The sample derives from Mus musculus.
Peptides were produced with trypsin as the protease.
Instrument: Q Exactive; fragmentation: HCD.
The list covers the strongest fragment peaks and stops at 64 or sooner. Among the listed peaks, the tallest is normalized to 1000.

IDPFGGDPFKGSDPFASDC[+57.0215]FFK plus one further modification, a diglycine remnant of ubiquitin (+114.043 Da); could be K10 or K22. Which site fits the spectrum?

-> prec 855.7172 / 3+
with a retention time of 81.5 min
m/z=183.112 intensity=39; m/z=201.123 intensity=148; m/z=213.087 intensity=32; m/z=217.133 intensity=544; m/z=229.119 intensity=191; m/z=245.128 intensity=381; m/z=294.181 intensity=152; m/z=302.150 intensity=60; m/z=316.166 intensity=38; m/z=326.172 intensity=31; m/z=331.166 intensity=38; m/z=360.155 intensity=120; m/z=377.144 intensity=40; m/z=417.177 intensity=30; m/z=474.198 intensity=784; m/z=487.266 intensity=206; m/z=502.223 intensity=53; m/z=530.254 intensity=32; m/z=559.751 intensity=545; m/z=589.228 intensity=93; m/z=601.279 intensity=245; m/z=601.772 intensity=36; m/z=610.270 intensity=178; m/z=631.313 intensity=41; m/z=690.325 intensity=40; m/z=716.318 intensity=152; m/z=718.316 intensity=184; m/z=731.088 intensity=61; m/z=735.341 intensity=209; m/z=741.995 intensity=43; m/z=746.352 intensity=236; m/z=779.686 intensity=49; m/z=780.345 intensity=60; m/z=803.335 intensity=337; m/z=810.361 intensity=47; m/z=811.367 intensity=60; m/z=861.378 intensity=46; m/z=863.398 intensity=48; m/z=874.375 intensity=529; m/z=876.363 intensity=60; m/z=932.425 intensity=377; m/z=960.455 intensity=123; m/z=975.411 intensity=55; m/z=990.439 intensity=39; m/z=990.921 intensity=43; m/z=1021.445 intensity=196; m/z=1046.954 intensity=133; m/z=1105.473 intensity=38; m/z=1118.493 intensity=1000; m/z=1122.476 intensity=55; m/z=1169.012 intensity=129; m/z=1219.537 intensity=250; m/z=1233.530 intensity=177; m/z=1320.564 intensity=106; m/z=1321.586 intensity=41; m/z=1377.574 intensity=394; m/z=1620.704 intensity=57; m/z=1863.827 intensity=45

When tested against y9++ at 559.751, y7 at 874.375 and y9 at 1118.493, the placement at K10 holds and the placement at K22 does not. Position of the modification: K10. Written out: IDPFGGDPFK[+114.0429]GSDPFASDC[+57.0215]FFK.

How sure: secure, 99%
Peak identities: 201.123 a2, 213.087 int DP, 217.133 int PF-CO, 229.119 b2, 245.128 int PF, 294.181 y2, 302.150 int PFG, 316.166 int PFA, 326.172 b3, 360.155 int DPF, 377.144 int FGGD, 417.177 int DPFG, 474.198 int PFGGD, 487.266 int PFK[+114.0429], 502.223 y8-H2O++, 530.254 b5, 559.751 y9++, 601.279 y4, 716.318 y5, 803.335 y6, 810.361 y13++, 874.375 y7, 932.425 y15++, 1021.445 y8, 1046.954 y18++, 1118.493 y9, 1169.012 y20++, 1233.530 y10, 1320.564 y11, 1377.574 y12, 1863.827 y15